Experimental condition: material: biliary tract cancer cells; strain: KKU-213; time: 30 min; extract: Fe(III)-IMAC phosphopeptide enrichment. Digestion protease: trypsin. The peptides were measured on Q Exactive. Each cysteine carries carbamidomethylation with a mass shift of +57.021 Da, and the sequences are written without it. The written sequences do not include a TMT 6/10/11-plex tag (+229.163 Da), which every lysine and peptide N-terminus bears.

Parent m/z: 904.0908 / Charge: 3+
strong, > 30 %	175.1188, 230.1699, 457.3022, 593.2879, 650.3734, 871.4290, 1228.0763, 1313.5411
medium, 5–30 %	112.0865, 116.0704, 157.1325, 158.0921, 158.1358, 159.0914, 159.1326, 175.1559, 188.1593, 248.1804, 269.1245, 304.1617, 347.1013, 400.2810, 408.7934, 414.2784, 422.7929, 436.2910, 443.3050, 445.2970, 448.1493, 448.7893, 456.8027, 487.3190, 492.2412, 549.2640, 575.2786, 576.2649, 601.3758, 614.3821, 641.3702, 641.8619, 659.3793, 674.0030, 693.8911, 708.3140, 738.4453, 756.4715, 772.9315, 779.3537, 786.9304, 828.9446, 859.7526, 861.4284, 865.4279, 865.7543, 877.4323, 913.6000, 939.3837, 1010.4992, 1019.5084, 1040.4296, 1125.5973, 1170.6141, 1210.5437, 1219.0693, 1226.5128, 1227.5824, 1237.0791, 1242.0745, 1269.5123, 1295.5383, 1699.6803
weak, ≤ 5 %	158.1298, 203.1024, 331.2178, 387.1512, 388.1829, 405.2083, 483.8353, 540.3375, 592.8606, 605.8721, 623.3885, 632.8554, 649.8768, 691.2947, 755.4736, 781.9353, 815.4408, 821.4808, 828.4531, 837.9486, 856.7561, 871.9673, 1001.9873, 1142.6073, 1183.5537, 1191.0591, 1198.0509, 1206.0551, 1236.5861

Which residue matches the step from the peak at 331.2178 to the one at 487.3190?
A residue mass of 156.1011, that of arginine (R), matches the observed gap of 156.1012.

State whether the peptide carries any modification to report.
Yes. On the peptide: phosphorylation on S4.

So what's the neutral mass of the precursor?
2709.251 Da, the result of (m/z minus 1.00728) times 3.

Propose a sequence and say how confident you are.
1) TRKS(ph)PSSDSWTCADTSTER, very strong

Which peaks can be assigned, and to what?
112.09 -> immonium R-NH3, 158.09 -> y1-NH3, 159.09 -> immonium W, 175.12 -> y1, 230.17 -> whole tag, 304.16 -> y2, 331.22 -> b1, 347.10 -> internal CAD, 387.15 -> internal PSSD, 388.18 -> y3-NH3, 405.21 -> y3, 414.28 -> b3-NH3²⁺, 422.79 -> b3²⁺, 448.15 -> internal TCAD, 457.30 -> b4-H3PO4²⁺, 487.32 -> b2, 492.24 -> y4, 575.28 -> y5-H2O, 576.26 -> y5-NH3, 592.86 -> b7-H3PO4²⁺, 593.29 -> y5, 650.37 -> b8-H3PO4²⁺, 691.29 -> y6-NH3, 693.89 -> b9-H3PO4²⁺, 708.31 -> y6, 779.35 -> y7, 786.93 -> b10-H3PO4²⁺, 871.43 -> prec-H3PO4³⁺, 877.43 -> b11-H2O²⁺, 913.60 -> b4-H3PO4, 939.38 -> y8, 1010.50 -> b14-H3PO4²⁺, 1040.43 -> y9, 1226.51 -> y10, 1295.54 -> y11-H2O, 1313.54 -> y11, 1699.68 -> y15

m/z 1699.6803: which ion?
m/z 1699.6803 corresponds to y15, i.e. the last 15 residues (PSSDSWTCADTSTER), charge 1+.